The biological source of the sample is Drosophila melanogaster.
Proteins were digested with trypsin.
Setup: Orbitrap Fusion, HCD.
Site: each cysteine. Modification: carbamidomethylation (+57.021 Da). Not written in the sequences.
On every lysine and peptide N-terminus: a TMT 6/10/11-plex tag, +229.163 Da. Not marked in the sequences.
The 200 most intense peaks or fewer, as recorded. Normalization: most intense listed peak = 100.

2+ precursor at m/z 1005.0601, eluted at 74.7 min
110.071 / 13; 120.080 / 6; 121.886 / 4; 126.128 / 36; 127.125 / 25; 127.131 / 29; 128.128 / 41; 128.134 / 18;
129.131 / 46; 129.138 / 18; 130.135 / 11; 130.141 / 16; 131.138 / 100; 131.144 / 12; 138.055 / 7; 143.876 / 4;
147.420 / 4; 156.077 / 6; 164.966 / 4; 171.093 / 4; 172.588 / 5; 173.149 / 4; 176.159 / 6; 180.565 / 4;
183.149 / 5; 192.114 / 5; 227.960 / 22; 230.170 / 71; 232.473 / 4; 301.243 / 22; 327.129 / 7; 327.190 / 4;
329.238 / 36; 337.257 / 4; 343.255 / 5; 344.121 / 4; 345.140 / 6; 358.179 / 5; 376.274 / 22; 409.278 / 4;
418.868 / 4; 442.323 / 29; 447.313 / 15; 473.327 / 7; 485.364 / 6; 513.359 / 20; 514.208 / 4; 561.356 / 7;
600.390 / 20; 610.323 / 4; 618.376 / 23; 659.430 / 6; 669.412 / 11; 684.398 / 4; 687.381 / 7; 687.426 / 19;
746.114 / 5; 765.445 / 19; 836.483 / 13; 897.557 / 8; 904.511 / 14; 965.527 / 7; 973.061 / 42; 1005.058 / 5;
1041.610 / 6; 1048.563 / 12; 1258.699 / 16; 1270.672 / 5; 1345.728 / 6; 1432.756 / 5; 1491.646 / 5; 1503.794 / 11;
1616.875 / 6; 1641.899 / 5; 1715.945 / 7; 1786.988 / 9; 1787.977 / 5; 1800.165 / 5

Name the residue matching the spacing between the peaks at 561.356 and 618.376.
A difference of 57.020 is observed; it matches glycine (G), residue mass 57.021.

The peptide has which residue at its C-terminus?
It is lysine (K).

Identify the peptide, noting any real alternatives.
VLASSPIM(+15.99)EAFGNAK
Confidence: confident
Other contenders: none close

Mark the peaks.
120.08: immonium F, 126.13: tag reporter, 127.13: tag reporter, 127.13: tag reporter, 128.13: tag reporter, 128.13: tag reporter, 129.13: tag reporter, 129.14: tag reporter, 130.14: tag reporter, 130.14: tag reporter, 131.14: tag reporter, 131.14: tag reporter, 230.17: intact tag, 301.24: a1, 329.24: b1, 358.18: internal PIM(+15.99), 376.27: y1, 442.32: b2, 447.31: y2, 485.36: a3, 513.36: b3, 561.36: y3, 600.39: b4, 618.38: y4, 659.43: a5, 669.41: b5-H2O, 687.43: b5, 765.45: y5, 836.48: y6, 897.56: b7, 965.53: y7, 973.06: precursor-CH4SO^2, 1005.06: precursor^2, 1048.56: y8-CH4SO, 1258.70: y10-CH4SO, 1345.73: y11-CH4SO, 1432.76: y12-CH4SO, 1503.79: y13-CH4SO, 1616.88: y14-CH4SO